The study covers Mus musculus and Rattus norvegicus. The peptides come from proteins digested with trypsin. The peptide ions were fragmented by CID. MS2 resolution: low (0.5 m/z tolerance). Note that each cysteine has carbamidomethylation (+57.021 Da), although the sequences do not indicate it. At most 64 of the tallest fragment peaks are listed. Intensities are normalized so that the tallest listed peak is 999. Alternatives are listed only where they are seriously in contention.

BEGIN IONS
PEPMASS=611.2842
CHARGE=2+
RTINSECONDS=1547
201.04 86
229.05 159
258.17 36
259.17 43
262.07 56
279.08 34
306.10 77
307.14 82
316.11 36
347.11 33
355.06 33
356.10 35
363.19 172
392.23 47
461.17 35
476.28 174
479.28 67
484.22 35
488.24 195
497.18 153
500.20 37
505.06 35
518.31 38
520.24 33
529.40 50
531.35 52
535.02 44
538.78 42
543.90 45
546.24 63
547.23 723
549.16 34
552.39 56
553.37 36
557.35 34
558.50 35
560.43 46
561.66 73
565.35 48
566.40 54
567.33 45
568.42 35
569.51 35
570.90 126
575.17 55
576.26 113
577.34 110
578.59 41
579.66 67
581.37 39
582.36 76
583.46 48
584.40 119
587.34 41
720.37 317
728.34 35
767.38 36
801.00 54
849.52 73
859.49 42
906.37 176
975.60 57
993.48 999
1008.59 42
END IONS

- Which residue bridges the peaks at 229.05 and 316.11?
  Gap 87.06: serine (S), residue mass 87.03.

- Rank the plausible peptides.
  VESGEDELTSR, probability 99%

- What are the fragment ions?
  {"993.48": "y9", "720.37": "y6", "488.24": "y9-18^2", "906.37": "y8", "476.28": "y4", "363.19": "y3", "229.05": "b2", "497.18": "y9^2", "201.04": "a2", "262.07": "y2", "859.49": "b8", "587.34": "y5-18", "316.11": "b3", "728.34": "b7-18", "484.22": "b5-18", "355.06": "b4-18"}